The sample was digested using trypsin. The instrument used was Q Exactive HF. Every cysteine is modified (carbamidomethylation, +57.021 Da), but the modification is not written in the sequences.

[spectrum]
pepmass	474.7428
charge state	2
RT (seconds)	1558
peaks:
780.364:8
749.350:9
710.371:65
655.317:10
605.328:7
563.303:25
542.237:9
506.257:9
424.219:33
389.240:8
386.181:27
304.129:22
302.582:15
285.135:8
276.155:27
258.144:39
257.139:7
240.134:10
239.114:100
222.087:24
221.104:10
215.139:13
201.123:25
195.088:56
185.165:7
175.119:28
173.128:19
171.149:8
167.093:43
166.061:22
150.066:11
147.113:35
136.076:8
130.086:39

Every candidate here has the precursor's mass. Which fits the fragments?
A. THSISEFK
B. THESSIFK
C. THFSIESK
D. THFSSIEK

THFSSIEK, listed as D.

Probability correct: 0.99
Assignments: 130.086 is y1-NH3 | 147.113 is y1 | 173.128 is int SI-CO | 201.123 is int SI | 221.104 is b2-H2O | 239.114 is b2 | 257.139 is int HF-CO | 258.144 is y2-H2O | 276.155 is y2 | 285.135 is int HF | 386.181 is b3 | 389.240 is y3 | 424.219 is y7(2+) | 542.237 is b5-H2O | 563.303 is y5 | 655.317 is b6-H2O | 710.371 is y6